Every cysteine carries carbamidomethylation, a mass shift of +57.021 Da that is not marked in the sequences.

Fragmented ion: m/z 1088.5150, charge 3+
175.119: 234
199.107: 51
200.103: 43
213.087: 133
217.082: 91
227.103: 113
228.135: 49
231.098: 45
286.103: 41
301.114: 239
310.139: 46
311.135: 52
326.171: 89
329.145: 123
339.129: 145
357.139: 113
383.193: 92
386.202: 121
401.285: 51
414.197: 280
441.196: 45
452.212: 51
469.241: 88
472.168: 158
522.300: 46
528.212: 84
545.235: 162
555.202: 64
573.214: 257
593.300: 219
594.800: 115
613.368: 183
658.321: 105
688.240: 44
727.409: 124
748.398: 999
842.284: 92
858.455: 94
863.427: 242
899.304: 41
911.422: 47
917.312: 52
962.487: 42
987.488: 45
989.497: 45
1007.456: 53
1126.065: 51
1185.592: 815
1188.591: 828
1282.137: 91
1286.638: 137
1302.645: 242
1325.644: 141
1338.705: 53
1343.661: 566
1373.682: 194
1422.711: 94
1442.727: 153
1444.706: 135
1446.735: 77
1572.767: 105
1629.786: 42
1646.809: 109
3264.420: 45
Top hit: DANLMICDQTNP(+15.99)DLGFVGTPTEMNPDLLR 0.80 or DANLM(+15.99)ICDQTNPDLGFVGTPTEMNPDLLR 0.10
The site of the modification is ambiguous.
Protein: Acetylglutamate kinase (argB, Q5LW17)
Protein positions: 132-160
Taxon: Ruegeria pomeroyi
Ions assigned (top candidate): 175.119 (y1); 199.107 (internal-TP); 213.087 (internal-PD); 228.135 (internal-NL); 231.098 (internal-TE); 301.114 (b3); 311.135 (internal-TNP(+15.99)-H2O); 326.171 (internal-PDL); 329.145 (internal-TNP(+15.99)); 386.202 (a4); 401.285 (y3); 414.197 (b4); 528.212 (b5-NH3); 545.235 (b5); 593.300 (y10++); 613.368 (y5); 658.321 (b6); 727.409 (y6); 858.455 (y7); 987.488 (y8); 1185.592 (y10); 1286.638 (y11); 1325.644 (y12-H2O); 1343.661 (y12); 1442.727 (y13); 1572.767 (y14-NH3); 1629.786 (y15-NH3); 1646.809 (y15)

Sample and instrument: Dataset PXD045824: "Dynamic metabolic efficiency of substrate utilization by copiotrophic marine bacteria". Organisms in this study: Alteromonas macleodii and Ruegeria pomeroyi DSS-3. Sample conditions: strain: DSS-3; material: cells; medium: acetate. Protease for the digest: trypsin. Acquisition was done on Orbitrap Fusion.